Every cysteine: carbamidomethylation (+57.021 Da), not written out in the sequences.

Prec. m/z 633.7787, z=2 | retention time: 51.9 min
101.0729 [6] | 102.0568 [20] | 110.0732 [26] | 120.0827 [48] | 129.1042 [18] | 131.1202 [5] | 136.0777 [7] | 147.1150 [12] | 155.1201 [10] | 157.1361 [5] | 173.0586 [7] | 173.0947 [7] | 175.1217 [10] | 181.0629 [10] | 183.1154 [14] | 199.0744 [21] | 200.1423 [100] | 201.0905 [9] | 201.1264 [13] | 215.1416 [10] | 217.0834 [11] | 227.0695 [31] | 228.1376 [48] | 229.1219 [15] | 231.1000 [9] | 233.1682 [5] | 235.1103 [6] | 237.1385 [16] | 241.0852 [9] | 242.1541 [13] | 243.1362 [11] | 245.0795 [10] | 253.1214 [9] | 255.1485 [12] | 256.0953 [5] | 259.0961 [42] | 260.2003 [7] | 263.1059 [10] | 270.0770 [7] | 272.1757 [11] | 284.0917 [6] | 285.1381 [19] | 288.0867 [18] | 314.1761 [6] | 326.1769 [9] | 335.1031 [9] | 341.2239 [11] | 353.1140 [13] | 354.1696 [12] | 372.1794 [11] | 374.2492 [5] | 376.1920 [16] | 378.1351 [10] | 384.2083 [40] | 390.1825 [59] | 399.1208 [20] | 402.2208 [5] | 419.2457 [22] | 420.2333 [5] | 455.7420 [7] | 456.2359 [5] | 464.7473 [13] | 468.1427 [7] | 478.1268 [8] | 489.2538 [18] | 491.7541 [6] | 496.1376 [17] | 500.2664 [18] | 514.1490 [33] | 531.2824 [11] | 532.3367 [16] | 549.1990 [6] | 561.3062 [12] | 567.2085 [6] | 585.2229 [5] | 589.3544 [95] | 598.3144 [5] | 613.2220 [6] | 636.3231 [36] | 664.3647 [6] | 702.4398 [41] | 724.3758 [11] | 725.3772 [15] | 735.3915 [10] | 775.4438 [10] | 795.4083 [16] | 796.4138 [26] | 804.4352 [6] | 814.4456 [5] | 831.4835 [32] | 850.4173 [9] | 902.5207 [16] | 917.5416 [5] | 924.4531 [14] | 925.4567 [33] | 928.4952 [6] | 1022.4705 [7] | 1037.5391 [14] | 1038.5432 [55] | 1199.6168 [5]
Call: EDGDDVFVHFS
How sure: 0.99
Modifications: none
Formula: C56H75N13O21
Theoretical neutral mass: 1265.5200 Da
Share of listed intensity explained: 26%
Bonds covered: 7 of 10
Taxon: Brochothrix thermosphacta
Order not fixed by the main ion series: E1-D2, G3-D4, F10-S11
Ions assigned: 390.1825 = y3, 120.0827 = immonium F, 384.2083 = FVH internal, 636.3231 = y5, 514.1490 = b5-H2O, 227.0695 = b2-H2O, 110.0732 = immonium H, 102.0568 = a1, 399.1208 = b4-H2O, 288.0867 = DGD internal, 489.2538 = y4, 217.0834 = a2, 735.3915 = y6, 245.0795 = b2, 253.1214 = y2, 850.4173 = y7, 1022.4705 = y9, 284.0917 = b3-H2O, 613.2220 = b6-H2O, 235.1103 = y2-H2O

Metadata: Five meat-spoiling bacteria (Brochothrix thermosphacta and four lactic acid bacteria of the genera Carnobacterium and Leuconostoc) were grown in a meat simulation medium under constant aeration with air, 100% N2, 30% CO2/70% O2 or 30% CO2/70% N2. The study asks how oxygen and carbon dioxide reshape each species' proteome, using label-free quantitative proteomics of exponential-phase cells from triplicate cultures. Sample conditions: material: bacterial cells; medium: meat simulation medium; time: exponential growth phase. The enzyme used for digestion was trypsin. For these measurements the instrument was Q Exactive HF-X and fragmentation was done by HCD.